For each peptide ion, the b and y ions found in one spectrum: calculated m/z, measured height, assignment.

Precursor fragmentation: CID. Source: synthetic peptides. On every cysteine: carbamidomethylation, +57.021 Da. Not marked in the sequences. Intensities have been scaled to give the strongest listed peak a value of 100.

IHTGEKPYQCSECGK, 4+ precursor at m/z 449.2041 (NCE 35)
<pre>
    147.113		2 [y1]
    182.586		1 [y3^2]
    204.134		3 [y2]
    205.113		1 [b4^2]
    222.790		1 [b6^3]
    247.107		3 [y4^2]
    251.150		8 [b2]
    255.141		1 [b7^3]
    269.635		3 [b5^2]
    290.623		6 [y5^2]
    309.496		1 [b8^3]
    333.682		4 [b6^2]
    352.182		100 [b9^3]
    352.198		100 [b3]
    364.165		39 [y3]
    370.639		20 [y6^2]
    382.208		3 [b7^2]
    405.526		85 [b10^3]
    409.219		2 [b4]
    419.518		25 [y10^3]
    434.668		80 [y7^2]
    462.532		3 [y11^3]
    463.740		16 [b8^2]
    477.550		13 [b12^3]
    481.539		1 [y12^3]
    493.208		75 [y4]
    515.222		6 [y13^3]
    516.200		3 [y8^2]
    527.769		58 [b9^2]
    530.894		6 [b13^3]
    538.262		9 [b5]
    549.901		8 [b14^3]
    580.240		71 [y5]
    607.785		41 [b10^2]
    628.774		3 [y10^2]
    651.301		8 [b11^2]
    666.357		1 [b6]
    693.295		1 [y11^2]
    715.822		3 [b12^2]
    740.270		29 [y6]
    763.410		1 [b7]
    824.348		1 [b14^2]
    926.473		1 [b8]
</pre>

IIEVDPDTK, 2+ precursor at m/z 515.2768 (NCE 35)
<pre>
    147.113		1 [y1]
    227.175		29 [b2]
    248.160		4 [y2]
    288.137		1 [y5^2]
    356.218		11 [b3]
    363.187		1 [y3]
    402.193		2 [y7^2]
    455.286		6 [b4]
    458.735		5 [y8^2]
    460.240		14 [y4]
    570.313		8 [b5]
    575.267		12 [y5]
    667.366		1 [b6]
    674.336		23 [y6]
    782.393		5 [b7]
    803.378		100 [y7]
    883.441		1 [b8]
    916.462		3 [y8]
</pre>

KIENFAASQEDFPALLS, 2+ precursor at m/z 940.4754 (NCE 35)
<pre>
    332.218		1 [y3]
    371.229		2 [b3]
    403.255		1 [y4]
    431.227		1 [b8^2]
    485.272		2 [b4]
    495.256		1 [b9^2]
    500.308		20 [y5]
    617.291		1 [b11^2]
    632.340		6 [b5]
    647.376		8 [y6]
    690.825		1 [b12^2]
    703.377		10 [b6]
    739.352		3 [b13^2]
    762.403		2 [y7]
    774.414		27 [b7]
    831.412		58 [b15^2]
    861.446		11 [b8]
    887.954		100 [b16^2]
    891.446		6 [y8]
    989.505		9 [b9]
    1019.504		5 [y9]
    1106.536		13 [y10]
    1118.548		6 [b10]
    1177.573		7 [y11]
    1233.575		10 [b11]
    1248.611		3 [y12]
    1380.643		36 [b12]
    1395.679		1 [y13]
    1477.696		1 [b13]
    1509.722		1 [y14]
    1548.733		5 [b14]
    1638.765		1 [y15]
    1661.817		2 [b15]
    1751.849		1 [y16]
</pre>

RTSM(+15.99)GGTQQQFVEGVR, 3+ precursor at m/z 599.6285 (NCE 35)
<pre>
    173.098		1 [b3^2]
    175.119		8 [y1]
    230.629		1 [y4^2]
    246.615		2 [b4^2]
    258.156		4 [b2]
    274.187		5 [y2]
    275.126		2 [b5^2]
    280.164		1 [y5^2]
    303.637		2 [b6^2]
    331.209		33 [y3]
    345.188		10 [b3]
    353.698		8 [y6^2]
    354.161		10 [b7^2]
    417.727		22 [y7^2]
    418.190		22 [b8^2]
    460.251		50 [y4]
    481.756		16 [y8^2]
    482.219		56 [b9^2]
    492.223		9 [b4]
    545.786		7 [y9^2]
    546.249		100 [b10^2]
    549.245		2 [b5]
    559.320		67 [y5]
    596.309		1 [y10^2]
    606.266		6 [b6]
    619.783		58 [b11^2]
    624.820		3 [y11^2]
    653.331		4 [y12^2]
    669.317		55 [b12^2]
    706.388		87 [y6]
    707.314		46 [b7]
    726.849		4 [y13^2]
    733.838		49 [b13^2]
    762.349		21 [b14^2]
    770.365		4 [y14^2]
    811.883		61 [b15^2]
    834.447		47 [y7]
    835.373		39 [b8]
    962.505		21 [y8]
    963.431		14 [b9]
    1090.564		1 [y9]
    1091.490		4 [b10]
    1191.612		1 [y10]
    1238.558		1 [b11]
</pre>

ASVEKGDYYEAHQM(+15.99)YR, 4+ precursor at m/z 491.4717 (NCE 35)
<pre>
    159.076		16 [b2]
    175.119		1 [y1]
    258.145		2 [b3]
    307.142		1 [y4^2]
    317.476		1 [y7^3]
    338.182		1 [y2]
    344.169		2 [b7^2]
    371.831		9 [y8^3]
    375.671		1 [y5^2]
    387.187		2 [b4]
    411.190		26 [y6^2]
    426.185		8 [y9^3]
    450.870		1 [b12^3]
    464.528		2 [y10^3]
    475.711		21 [y7^2]
    485.218		4 [y3]
    493.556		1 [b13^3]
    515.282		1 [b5]
    526.233		8 [y12^3]
    542.568		1 [b14^3]
    557.243		30 [y8^2]
    569.247		100 [y13^3]
    571.754		5 [b10^2]
    596.923		10 [b15^3]
    602.270		3 [y14^3]
    613.276		4 [y4]
    638.774		10 [y9^2]
    675.802		1 [b12^2]
    687.331		3 [b7]
    724.799		6 [y11^2]
    750.335		1 [y5]
    821.372		1 [y6]
    850.394		4 [b8]
    853.367		1 [y13^2]
    1013.457		1 [b9]
    1142.500		1 [b10]
    1213.537		1 [b11]
</pre>

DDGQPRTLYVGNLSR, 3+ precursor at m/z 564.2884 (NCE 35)
<pre>
    175.119		2 [y1]
    188.121		1 [y3^2]
    231.061		8 [b2]
    245.143		2 [y4^2]
    262.151		6 [y2]
    273.653		1 [y5^2]
    288.083		4 [b3]
    323.188		11 [y6^2]
    335.151		1 [b6^2]
    375.235		5 [y3]
    385.675		1 [b7^2]
    404.719		15 [y7^2]
    416.141		23 [b4]
    442.217		31 [b8^2]
    461.261		1 [y8^2]
    489.278		21 [y4]
    511.785		2 [y9^2]
    513.194		2 [b5]
    523.749		51 [b9^2]
    546.299		100 [y5]
    573.283		11 [b10^2]
    589.836		6 [y10^2]
    601.794		19 [b11^2]
    638.362		94 [y11^2]
    645.368		37 [y6]
    658.815		6 [b12^2]
    669.295		3 [b6]
    702.391		6 [y12^2]
    715.357		11 [b13^2]
    730.902		41 [y13^2]
    758.873		3 [b14^2]
    770.343		2 [b7]
    788.416		2 [y14^2]
    808.431		30 [y7]
    883.427		13 [b8]
    921.515		1 [y8]
    1022.563		1 [y9]
    1046.490		10 [b9]
    1145.559		1 [b10]
    1202.580		1 [b11]
</pre>